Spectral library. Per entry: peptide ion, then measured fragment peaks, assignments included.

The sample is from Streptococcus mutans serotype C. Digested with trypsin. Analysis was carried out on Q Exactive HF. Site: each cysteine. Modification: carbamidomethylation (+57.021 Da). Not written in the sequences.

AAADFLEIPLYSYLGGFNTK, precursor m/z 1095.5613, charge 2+
1359.692 <100> "y12"
623.314 <27> "y6"
736.398 <17> "y7"
986.492 <16> "y9"
718.339 <14> "b7"
1472.779 <14> "y13"
647.302 <12>
1149.556 <11> "y10"
737.392 <10>
1342.674 <10> "y12-NH3"
329.145 <10> "b4"
566.292 <10> "y5"
261.159 <9> "internal FL"
899.461 <9> "y8"
1601.820 <9> "y14"
390.201 <9> "internal FLE"
476.213 <9> "b5"
518.260 <9>
1341.686 <9> "y12-H2O"
589.297 <9> "b6"
334.139 <8> "internal ADF"
258.108 <8> "internal AAD"
405.176 <8> "internal AADF"
576.265 <7>
233.164 <7> "internal FL-CO"
461.239 <7> "internal PLYS"
719.355 <7>
448.220 <6> "a5"
211.144 <6> "internal IP"
243.133 <6> "internal LE"
263.102 <6> "internal DF"
544.276 <6>
362.203 <6> "y3"
376.188 <6> "internal DFL"
443.228 <5>
606.288 <5> "y6-NH3"
397.206 <5>
505.227 <5> "internal DFLE"
690.344 <5> "a7"
447.224 <5> "internal ADFL"
183.149 <4> "internal IP-CO"
1715.902 <4> "y15 M+1"
700.327 <4> "b7-H2O"
571.277 <4>
377.182 <4>
431.190 <4>
509.273 <4> "y4"
760.385 <4>
374.207 <4> "internal PLY"
1714.893 <4> "y15"
786.400 <4>
689.350 <4>
1262.636 <4> "y11"
970.500 <4>
314.172 <3>
561.305 <3> "a6"
1112.542 <3>
673.318 <3>
998.495 <3>
605.262 <3>
596.309 <3>
831.422 <3> "b8"
214.118 <3> "b3"
629.290 <3>
Conf.: 99%

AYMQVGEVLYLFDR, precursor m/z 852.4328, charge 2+
1111.575 <100> "y9"
129.102 <52> "internal VG-CO"
1210.642 <51> "y10"
235.107 <48> "b2"
136.076 <47> "imm Y"
260.106 <38> "internal MQ"
175.119 <38> "y1"
207.113 <36> "a2"
826.443 <23> "y6"
713.360 <23> "y5"
925.512 <21> "y7"
120.081 <14> "imm F"
359.173 <13> "internal MQV"
1339.706 <13> "y11 M+1"
212.103 <12>
1338.698 <12> "y11"
550.298 <12> "y4"
437.212 <11> "y3"
157.097 <11> "internal VG"
149.074 <11>
303.669 <10>
366.149 <10> "b3"
1321.676 <10> "y11-NH3"
228.134 <9> "internal QV"
1212.628 <9>
187.071 <9> "internal GE"
1054.548 <9> "y8"
286.138 <9> "internal VGE"
217.253 <8>
183.113 <8>
383.176 <7>
159.091 <7>
200.139 <7> "internal QV-CO"
1469.728 <7> "y12"
423.167 <7> "internal YMQ"
420.187 <7> "y3-NH3"
217.279 <7>
321.125 <6>
494.208 <4> "b4"
185.129 <4>
244.165 <4>
242.186 <3>
1112.316 <3>
290.148 <3> "y2"
256.093 <3>
171.113 <3>
129.092 <3>
565.284 <3>
219.112 <3>
133.060 <3>
548.250 <3>
603.237 <3>
299.169 <3>
157.134 <3>
575.274 <3>
147.112 <3>
249.161 <3>
594.288 <3>
261.159 <2> "internal LF"
295.110 <2> "internal YM"
213.159 <2> "internal VL"
215.138 <2>
199.180 <2>
329.144 <2>
Conf.: 90%